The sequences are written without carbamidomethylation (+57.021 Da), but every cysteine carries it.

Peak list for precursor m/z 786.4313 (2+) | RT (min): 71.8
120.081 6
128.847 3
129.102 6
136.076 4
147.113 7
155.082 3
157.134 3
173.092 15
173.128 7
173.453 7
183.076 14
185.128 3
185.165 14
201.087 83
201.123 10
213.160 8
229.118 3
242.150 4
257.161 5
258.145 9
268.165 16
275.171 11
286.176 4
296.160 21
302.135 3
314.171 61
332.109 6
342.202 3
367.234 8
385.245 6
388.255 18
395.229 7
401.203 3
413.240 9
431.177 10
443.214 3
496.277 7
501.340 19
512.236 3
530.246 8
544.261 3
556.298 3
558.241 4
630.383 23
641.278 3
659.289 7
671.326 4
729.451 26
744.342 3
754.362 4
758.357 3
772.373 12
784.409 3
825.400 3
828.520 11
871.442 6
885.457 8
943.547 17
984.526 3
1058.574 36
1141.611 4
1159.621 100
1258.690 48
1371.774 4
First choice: EAIVTDDVVELLQK
Confidence: 0.99
Modified residues: none
Chemical formula: C69H118N16O25
Matched intensity: 84%
Cleavages seen: 12 of 13
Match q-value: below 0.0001
Protein: 4-hydroxy-tetrahydrodipicolinate reductase (dapB, A0AA86AL77)
Protein positions: 29-42
Protein's organism: Sulfurospirillum multivorans
Assigned peaks: 129.102 [y1-H2O], 147.113 [y1], 157.134 [int(AI-CO)], 173.092 [a2], 173.128 [int(VT-CO)], 183.076 [b2-H2O], 185.128 [int(AI)], 185.165 [int(IV-CO)], 201.087 [b2], 201.123 [int(VT)], 213.160 [int(IV)], 229.118 [int(VE)], 242.150 [int(LQ)], 257.161 [y2-H2O], 258.145 [y2-NH3], 275.171 [y2], 286.176 [a3], 296.160 [b3-H2O], 314.171 [b3], 332.109 [int(TDD)], 342.202 [int(VEL)], 385.245 [a4], 388.255 [y3], 395.229 [b4-H2O], 413.240 [b4], 431.177 [int(VTDD)], 443.214 [int(DVVE)], 496.277 [b5-H2O], 501.340 [y4], 630.383 [y5], 729.451 [y6], 744.342 [b7], 825.400 [b8-H2O], 828.520 [y7], 943.547 [y8], 1058.574 [y9], 1141.611 [y10-H2O], 1159.621 [y10], 1258.690 [y11], 1371.774 [y12]

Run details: Organisms in this study: Sulfurospirillum multivorans and Sulfurospirillum cavolei NBRC 109482. Sample conditions: material: cells; extract: crude extract, short SDS gel cleanup. Proteolysis: trypsin. Instrument and fragmentation method: Orbitrap Fusion, HCD.